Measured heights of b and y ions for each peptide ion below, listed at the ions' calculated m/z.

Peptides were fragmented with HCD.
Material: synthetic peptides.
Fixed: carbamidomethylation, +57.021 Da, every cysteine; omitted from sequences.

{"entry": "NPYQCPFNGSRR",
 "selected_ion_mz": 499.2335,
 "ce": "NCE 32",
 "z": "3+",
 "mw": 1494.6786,
 "mz": [166.114,175.119,212.103,238.140,295.162,331.220,368.696,375.166,417.222,475.274,497.238,503.225,561.267,589.316,642.799,663.255,691.325,736.385,833.438],
 "intensity": [0.6,15.3,5.0,1.0,1.8,0.7,3.3,4.4,58.3,1.9,85.4,0.8,100.0,2.7,67.5,0.7,11.9,0.9,3.0],
 "ion": ["y2^2","y1","b2","y4^2","y5^2","y2","y6^2","b3","y7^2","y4","y8^2","b4","y9^2","y5","y10^2","b5","y11^2","y6","y7"]}

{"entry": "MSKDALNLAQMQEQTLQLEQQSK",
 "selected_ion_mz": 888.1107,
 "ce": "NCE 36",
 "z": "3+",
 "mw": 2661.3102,
 "mz": [147.113,219.080,234.145,347.175,362.203,380.687,437.229,462.202,472.747,490.262,533.239,536.776,602.297,619.305,646.323,732.389,760.366,860.447,873.450,944.487,973.531,1022.514,1072.546,1074.579,1202.638,1331.680,1459.739,1590.779],
 "intensity": [19.2,8.4,47.0,5.7,41.0,6.4,16.2,25.2,8.2,58.3,25.9,4.7,18.6,92.7,33.4,100.0,40.6,51.8,28.6,26.9,48.3,2.5,25.7,50.9,18.1,25.4,7.4,3.7],
 "ion": ["y1","b2","y2","b3","y3","b7^2","b8^2","b4","b9^2","y4","b5","b10^2","b11^2","y5","b6","y6","b7","y7","b8","b9","y8","b18^2","b10","y9","y10","y11","y12","y13"]}

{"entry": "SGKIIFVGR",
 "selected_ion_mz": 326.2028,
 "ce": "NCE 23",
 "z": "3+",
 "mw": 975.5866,
 "mz": [137.081,145.061,166.108,175.119,232.140,239.642,250.166,273.156,323.700,331.209,386.240,416.774,445.285,478.277,499.324,591.361,646.392,704.445],
 "intensity": [0.7,1.6,5.4,9.7,67.7,10.6,1.0,9.3,1.6,100.0,36.8,1.3,6.3,60.6,51.9,5.5,27.6,4.6],
 "ion": ["b3^2","b2","y3^2","y1","y2","y4^2","b5^2","b3","b6^2","y3","b4","y7^2","y8^2","y4","b5","y5","b6","y6"]}

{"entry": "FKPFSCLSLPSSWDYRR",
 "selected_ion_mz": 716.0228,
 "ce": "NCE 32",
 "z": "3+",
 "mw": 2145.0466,
 "mz": [175.119,247.645,276.171,304.166,494.283,533.757,590.299,633.815,690.357,770.372,795.390,813.888,887.422,935.949,1066.506],
 "intensity": [16.1,2.4,10.0,1.6,8.3,2.2,2.1,8.2,7.3,7.3,2.3,32.5,18.8,100.0,4.3],
 "ion": ["y1","y3^2","b2","b5^2","y3","y8^2","y9^2","y10^2","y11^2","y12^2","y5","y13^2","y14^2","y15^2","y8"]}

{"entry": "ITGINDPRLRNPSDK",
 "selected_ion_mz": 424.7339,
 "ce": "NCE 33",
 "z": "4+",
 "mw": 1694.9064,
 "mz": [147.113,215.139,223.616,262.140,272.160,349.172,361.540,415.230,437.897,446.225,475.592,493.281,494.599,499.287,517.274,528.281,541.807,560.267,599.320,614.314,656.342,711.367,712.884,716.369,717.894,741.395,829.453],
 "intensity": [8.0,5.5,0.4,1.8,3.1,0.8,37.2,0.6,0.6,2.8,2.5,0.5,9.3,0.2,0.3,3.8,100.0,0.8,0.5,0.7,14.0,0.2,6.3,0.4,0.3,13.1,0.8],
 "ion": ["y1","b2","y4^2","y2","b3","y3","y9^3","y7^2","y11^3","y4","y12^3","y8^2","y13^3","b5","b14^3","y14^3","y9^2","y5","y10^2","b6","y11^2","b7","y12^2","y6","b13^2","y13^2","y7"]}

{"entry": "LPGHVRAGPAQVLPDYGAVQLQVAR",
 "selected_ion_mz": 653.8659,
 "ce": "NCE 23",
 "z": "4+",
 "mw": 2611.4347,
 "mz": [175.119,211.144,237.145,246.156,293.687,345.224,357.716,395.228,407.251,442.769,471.280,473.283,503.616,504.293,542.804,552.812,557.970,576.978,586.367,592.338,600.657,633.679,648.880,658.852,676.366,697.407,714.060,714.426,754.920,789.769,813.494,836.452,864.963,884.531,900.481,941.553,950.015,1014.045,1070.587,1183.669,1296.754,1316.696],
 "intensity": [6.4,1.3,1.1,11.1,3.6,13.8,8.3,1.2,13.5,1.4,2.5,37.7,1.1,1.4,4.4,3.0,3.9,24.1,45.5,16.3,14.9,7.2,46.9,5.3,2.1,9.6,4.2,76.9,34.8,2.4,19.0,11.9,53.6,3.5,100.0,7.7,22.1,11.3,2.0,1.1,2.8,1.5],
 "ion": ["y1","b2","y4^2","y2","y5^2","y3","y6^2","b12^3","y7^2","y8^2","y9^2","y4","b15^3","b5","b11^2","y10^2","b16^3","b17^3","y5","b12^2","b18^3","b19^3","b13^2","y12^2","b20^3","b14^2","b21^3","y6","b15^2","b23^3","y7","b16^2","b17^2","y8","b18^2","y9","b19^2","b20^2","b21^2","b12","b13","y12"]}

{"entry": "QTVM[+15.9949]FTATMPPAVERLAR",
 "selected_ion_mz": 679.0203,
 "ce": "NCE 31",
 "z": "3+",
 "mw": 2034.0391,
 "mz": [175.119,230.114,258.174,329.182,456.275,476.217,504.801,570.321,620.845,656.364,706.888,780.422,853.939,903.474,911.542,1008.595],
 "intensity": [23.8,13.2,3.1,8.3,5.5,2.7,69.0,17.2,39.9,83.8,100.0,94.0,36.5,18.4,4.1,12.8],
 "ion": ["y1","b2","y4^2","b3","y8^2","b4","y9^2","y10^2","y11^2","y12^2","y13^2","y14^2","y15^2","y16^2","y8","y9"]}

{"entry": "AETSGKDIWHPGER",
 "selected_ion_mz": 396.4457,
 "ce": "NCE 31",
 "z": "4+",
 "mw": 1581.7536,
 "mz": [175.119,181.095,201.087,229.622,261.130,298.151,302.135,304.162,361.183,379.865,398.872,427.883,447.733,458.236,461.565,504.579,505.246,569.294,595.295,597.804,641.320,781.374,894.458,1009.485],
 "intensity": [17.4,0.9,38.8,18.2,1.1,8.7,1.3,2.0,11.9,0.9,3.4,8.3,3.3,100.0,9.1,1.6,8.8,2.6,16.7,6.0,5.5,8.5,3.3,2.4],
 "ion": ["y1","y3^2","b2","y4^2","y6^3","y5^2","b3","y2","y3","y9^3","y10^3","y11^3","y7^2","y4","y12^3","y13^3","y8^2","y9^2","y5","y10^2","y11^2","y6","y7","y8"]}

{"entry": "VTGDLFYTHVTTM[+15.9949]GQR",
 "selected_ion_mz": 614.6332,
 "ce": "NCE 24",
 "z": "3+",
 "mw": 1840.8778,
 "mz": [175.119,201.123,258.145,303.178,304.645,360.199,373.172,404.703,473.232,486.256,507.234,517.751,523.756,567.285,605.288,608.282,617.809,633.324,678.822,709.330,735.364,770.361,792.877,796.388,808.398,821.388,834.390,871.912,945.457,1034.494,1046.505,1133.563,1209.568,1356.636],
 "intensity": [1.1,40.9,0.6,0.2,0.3,1.5,5.1,0.2,3.6,2.5,1.0,1.1,4.5,0.5,12.8,2.7,0.3,0.9,22.4,8.2,18.0,0.1,8.1,0.2,4.1,100.0,1.1,52.4,3.0,1.0,2.5,0.1,1.2,0.3],
 "ion": ["y1","b2","b3","y2","y5^2","y3","b4","y7^2","y8^2","b5","y4","b9^2","y9^2","b10^2","y10^2","y5","b11^2","b6","y11^2","y6","y12^2","b14^2","y13^2","b7","y7","y14^2","b15^2","y15^2","y8","b9","y9","b10","y10","y11"]}

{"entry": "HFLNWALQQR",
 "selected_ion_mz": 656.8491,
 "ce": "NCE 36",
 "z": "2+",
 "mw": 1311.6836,
 "mz": [175.119,285.135,398.219,512.262,615.357,801.437,915.480,1028.564,1175.632],
 "intensity": [67.8,81.4,10.5,9.5,20.1,25.0,48.3,100.0,61.7],
 "ion": ["y1","b2","b3","b4","y5","y6","y7","y8","y9"]}